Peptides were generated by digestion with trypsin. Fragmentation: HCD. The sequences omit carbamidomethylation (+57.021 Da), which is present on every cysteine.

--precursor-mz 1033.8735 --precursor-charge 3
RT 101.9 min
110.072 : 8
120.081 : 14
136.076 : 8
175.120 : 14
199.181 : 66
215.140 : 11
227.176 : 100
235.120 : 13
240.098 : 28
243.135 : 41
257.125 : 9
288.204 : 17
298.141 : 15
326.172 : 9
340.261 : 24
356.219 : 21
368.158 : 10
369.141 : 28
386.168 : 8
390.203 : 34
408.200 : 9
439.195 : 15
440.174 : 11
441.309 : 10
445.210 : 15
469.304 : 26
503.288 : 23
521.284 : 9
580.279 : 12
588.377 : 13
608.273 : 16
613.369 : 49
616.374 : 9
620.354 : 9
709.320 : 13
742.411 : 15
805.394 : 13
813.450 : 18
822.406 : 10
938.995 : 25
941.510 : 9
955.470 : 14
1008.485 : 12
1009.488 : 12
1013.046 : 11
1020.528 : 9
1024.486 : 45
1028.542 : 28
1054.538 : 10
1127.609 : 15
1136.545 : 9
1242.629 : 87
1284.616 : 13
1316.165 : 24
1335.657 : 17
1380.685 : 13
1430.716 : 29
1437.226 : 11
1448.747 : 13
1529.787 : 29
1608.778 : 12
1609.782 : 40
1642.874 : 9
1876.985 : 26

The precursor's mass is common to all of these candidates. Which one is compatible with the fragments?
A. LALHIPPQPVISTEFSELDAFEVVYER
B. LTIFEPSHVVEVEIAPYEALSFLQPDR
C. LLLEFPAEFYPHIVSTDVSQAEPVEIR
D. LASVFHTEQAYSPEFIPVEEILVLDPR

LLLEFPAEFYPHIVSTDVSQAEPVEIR, choice C.

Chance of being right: 0.99
Ions assigned:
- 227.176: b2
- 1242.629: y11
- 199.181: a2
- 613.369: y5
- 243.135: int LE
- 390.203: int LEF
- 1529.787: y14
- 1430.716: y13
- 1028.542: y9
- 469.304: b4
- 1876.985: y17
- 938.995: y17++
- 1316.165: y23++
- 340.261: b3
- 503.288: int LLEF
- 356.219: int LLE
- 813.450: y7
- 288.204: y2
- 608.273: int PAEFY
- 445.210: int EFPA
- 1127.609: y10
- 298.141: int PAE
- 742.411: y6
- 175.120: y1
- 120.081: imm(F)
- 235.120: int PH
- 588.377: a5
- 1380.685: y24++
- 1437.226: y25++
- 215.140: int LE-CO
- 441.309: a4
- 941.510: y8
- 326.172: int EPV
- 616.374: b5
- 1020.528: y18++
- 1642.874: y15
- 110.072: imm(H)
- 136.076: imm(Y)
Looks chimeric with: QQEAPDLFQWLCSDSLK (2+, m/z 1032.99): b2 257.125, b3 386.168, y6 709.320, y7 822.406, y8 1008.485, y9 1136.545, y13 1608.778